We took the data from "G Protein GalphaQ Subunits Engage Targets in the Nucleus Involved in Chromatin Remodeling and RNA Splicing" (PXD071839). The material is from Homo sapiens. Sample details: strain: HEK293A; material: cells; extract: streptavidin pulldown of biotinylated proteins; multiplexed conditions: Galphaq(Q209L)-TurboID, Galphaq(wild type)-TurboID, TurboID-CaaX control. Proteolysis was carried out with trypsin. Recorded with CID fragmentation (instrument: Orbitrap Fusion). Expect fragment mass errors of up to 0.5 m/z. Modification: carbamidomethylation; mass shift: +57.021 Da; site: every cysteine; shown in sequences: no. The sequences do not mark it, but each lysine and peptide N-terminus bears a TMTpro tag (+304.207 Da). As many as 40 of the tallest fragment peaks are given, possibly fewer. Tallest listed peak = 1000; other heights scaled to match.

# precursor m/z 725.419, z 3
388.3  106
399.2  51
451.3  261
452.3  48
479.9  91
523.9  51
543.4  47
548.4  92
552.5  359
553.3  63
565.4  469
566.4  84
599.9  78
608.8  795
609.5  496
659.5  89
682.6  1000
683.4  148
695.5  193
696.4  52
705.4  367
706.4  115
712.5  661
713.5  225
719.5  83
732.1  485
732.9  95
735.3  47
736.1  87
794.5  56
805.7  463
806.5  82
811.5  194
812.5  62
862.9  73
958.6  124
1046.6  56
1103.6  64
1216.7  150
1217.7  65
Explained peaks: y1 at 451.3, y2 at 565.4, y3 at 712.5, y4 at 811.5, y5 at 958.6, y5++ at 479.9, y10++ at 735.3, b4 at 705.4, b7 at 1046.6, b7++ at 523.9, b8 at 1103.6, b8++ at 552.5, b9 at 1216.7, b9++ at 608.8, b10++ at 682.6, b11++ at 732.1, b12++ at 805.7, y3-NH3 at 695.5, y4-NH3 at 794.5, b8-H2O++ at 543.4, b9-H2O++ at 599.9, a3 or y2-NH3 at 548.4, p-H2O+++ at 719.5, y1 isotope at 452.3, y2 isotope at 566.4, y3-NH3 isotope at 696.4, b4 isotope at 706.4, y3 isotope at 713.5, y4 isotope at 812.5, b9 isotope at 1217.7
Hits:
#1 GITEPPFGIFVFNK, 99%
PTMs: only the fixed ones | Calculated monoisotopic mass: 2173.2433 Da | Matched intensity: 84% | Protein: Desmoglein-2 (DSG2, Q14126) | Order not fixed by the main ion series: G1-E4, P5-F7